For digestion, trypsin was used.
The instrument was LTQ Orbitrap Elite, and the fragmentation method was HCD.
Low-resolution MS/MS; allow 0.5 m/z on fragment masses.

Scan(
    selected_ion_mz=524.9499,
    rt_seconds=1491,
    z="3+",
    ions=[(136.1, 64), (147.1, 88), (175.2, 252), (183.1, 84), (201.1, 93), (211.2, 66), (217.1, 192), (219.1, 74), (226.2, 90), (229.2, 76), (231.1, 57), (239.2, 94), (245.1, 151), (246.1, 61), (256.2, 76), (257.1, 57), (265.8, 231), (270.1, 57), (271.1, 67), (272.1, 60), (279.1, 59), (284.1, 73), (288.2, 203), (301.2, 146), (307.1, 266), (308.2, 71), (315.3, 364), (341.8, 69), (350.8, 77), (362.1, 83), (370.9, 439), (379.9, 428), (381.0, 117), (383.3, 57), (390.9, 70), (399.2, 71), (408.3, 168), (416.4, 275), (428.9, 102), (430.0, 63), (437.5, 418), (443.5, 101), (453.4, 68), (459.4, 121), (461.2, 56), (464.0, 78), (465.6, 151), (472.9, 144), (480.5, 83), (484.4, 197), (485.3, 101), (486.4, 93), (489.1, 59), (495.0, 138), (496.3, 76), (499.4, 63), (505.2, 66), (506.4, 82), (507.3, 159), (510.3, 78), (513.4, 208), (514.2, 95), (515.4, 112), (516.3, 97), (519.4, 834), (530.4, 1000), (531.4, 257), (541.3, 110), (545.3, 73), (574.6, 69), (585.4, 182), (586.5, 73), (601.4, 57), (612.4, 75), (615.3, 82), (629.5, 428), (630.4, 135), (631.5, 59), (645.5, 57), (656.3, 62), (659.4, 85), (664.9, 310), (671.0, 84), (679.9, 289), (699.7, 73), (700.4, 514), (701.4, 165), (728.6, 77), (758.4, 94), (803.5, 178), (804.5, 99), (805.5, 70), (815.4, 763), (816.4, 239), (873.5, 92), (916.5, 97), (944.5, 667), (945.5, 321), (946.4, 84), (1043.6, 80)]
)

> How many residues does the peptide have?
Length: 13 residues.

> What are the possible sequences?
1. VRDLTDDEVNKIR: near certain

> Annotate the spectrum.
ion	m/z
y1	175.2
b2-NH3	239.2
b2	256.2
y4++	265.8
y2	288.2
y5++	315.3
b6++	350.8
y6-H2O++	370.9
y6++	379.9
b7++	408.3
y3	416.4
y7++	437.5
b8++	472.9
b4	484.4
y8++	495.0
y4-NH3 or b9-H2O++	513.4
parent-H2O+++	519.4
y4	530.4
y4 M+1	531.4
y9++	545.3
b5	585.4
b5 M+1	586.5
y5-NH3	612.4
y5	629.5
y5 M+1	630.4
y11++	659.4
b6	700.4
b6 M+1	701.4
y6	758.4
b7	815.4
b7 M+1	816.4
y7	873.5
b8	944.5
b8 M+1	945.5
b9	1043.6

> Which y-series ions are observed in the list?
y1, y2, y3, y4, y5, y6, y7, y8, y9 and y11.

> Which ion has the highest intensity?
Peak m/z 530.4 -> y4: the last 4 residues (NKIR), charge 1+.